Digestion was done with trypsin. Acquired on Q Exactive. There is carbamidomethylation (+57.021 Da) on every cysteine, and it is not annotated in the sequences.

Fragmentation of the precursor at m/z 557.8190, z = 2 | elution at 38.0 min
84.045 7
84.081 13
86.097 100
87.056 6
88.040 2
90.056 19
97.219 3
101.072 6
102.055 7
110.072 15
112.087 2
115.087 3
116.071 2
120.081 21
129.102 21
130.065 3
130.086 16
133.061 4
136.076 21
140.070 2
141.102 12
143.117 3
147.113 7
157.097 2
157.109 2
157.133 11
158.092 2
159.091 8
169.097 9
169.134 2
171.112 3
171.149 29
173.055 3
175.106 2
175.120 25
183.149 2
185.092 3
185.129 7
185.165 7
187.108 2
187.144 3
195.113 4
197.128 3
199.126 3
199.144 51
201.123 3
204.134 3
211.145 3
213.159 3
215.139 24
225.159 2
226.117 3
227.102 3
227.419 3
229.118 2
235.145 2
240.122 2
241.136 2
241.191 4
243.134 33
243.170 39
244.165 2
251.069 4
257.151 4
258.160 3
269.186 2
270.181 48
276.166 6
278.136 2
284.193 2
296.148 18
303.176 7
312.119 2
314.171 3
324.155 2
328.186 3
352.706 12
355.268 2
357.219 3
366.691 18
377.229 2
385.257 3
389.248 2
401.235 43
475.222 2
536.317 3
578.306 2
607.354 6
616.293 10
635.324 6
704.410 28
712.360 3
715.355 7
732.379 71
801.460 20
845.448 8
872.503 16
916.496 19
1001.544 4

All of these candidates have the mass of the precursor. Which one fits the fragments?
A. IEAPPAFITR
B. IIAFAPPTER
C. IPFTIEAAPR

The answer is A. Count of matched b and y ions: 13 for A, 2 for B and 3 for C.

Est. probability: 99%
Peaks accounted for:
- 84.045: immonium E-H2O
- 86.097: immonium L/I
- 102.055: immonium E
- 112.087: immonium R-NH3
- 120.081: immonium F
- 157.109: y1-H2O
- 158.092: y1-NH3
- 175.120: y1
- 215.139: a2
- 243.134: b2
- 258.160: y2-H2O
- 276.166: y2
- 314.171: b3
- 352.706: y6++
- 389.248: y3
- 401.235: y7++
- 536.317: y4
- 607.354: y5
- 704.410: y6
- 801.460: y7
- 872.503: y8
- 1001.544: y9